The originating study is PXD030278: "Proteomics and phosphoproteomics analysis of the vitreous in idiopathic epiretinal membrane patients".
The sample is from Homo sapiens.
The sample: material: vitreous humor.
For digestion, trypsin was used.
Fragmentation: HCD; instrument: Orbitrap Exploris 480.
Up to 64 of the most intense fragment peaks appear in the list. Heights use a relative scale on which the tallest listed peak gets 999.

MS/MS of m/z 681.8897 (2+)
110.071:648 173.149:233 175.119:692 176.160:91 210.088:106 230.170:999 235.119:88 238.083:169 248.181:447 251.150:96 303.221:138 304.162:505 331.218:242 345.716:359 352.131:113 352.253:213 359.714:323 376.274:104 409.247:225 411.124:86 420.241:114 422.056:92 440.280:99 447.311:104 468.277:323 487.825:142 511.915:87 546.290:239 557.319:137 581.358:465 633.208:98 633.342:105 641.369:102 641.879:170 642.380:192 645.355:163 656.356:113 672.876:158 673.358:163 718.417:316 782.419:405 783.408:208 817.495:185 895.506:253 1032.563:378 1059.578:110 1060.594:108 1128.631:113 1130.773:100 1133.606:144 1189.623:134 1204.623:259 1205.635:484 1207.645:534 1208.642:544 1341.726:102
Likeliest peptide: (+229.16)-THLHVIEER [firm, 99%]
PTMs: a TMT 6/10/11-plex tag on the N-terminus
Calculated mass: 1361.7618 Da
Error: +2.2 ppm
Matched intensity: 51%
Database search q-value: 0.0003
Observed mass: 1361.765 Da
Cleavage: one end was not made by the enzyme
Residues the ladder does not order: I6-E7
Fragment matches: 110.071 H immonium | 175.119 y1 | 230.170 intact tag | 251.150 internal HL | 303.221 a1 | 304.162 y2 | 331.218 b1 | 359.714 b4^2 | 409.247 b5^2 | 440.280 a2 | 468.277 b2 | 546.290 y4 | 581.358 b3 | 645.355 y5 | 672.876 precursor-H2O^2 | 718.417 b4 | 782.419 y6 | 817.495 b5 | 895.506 y7 | 1032.563 y8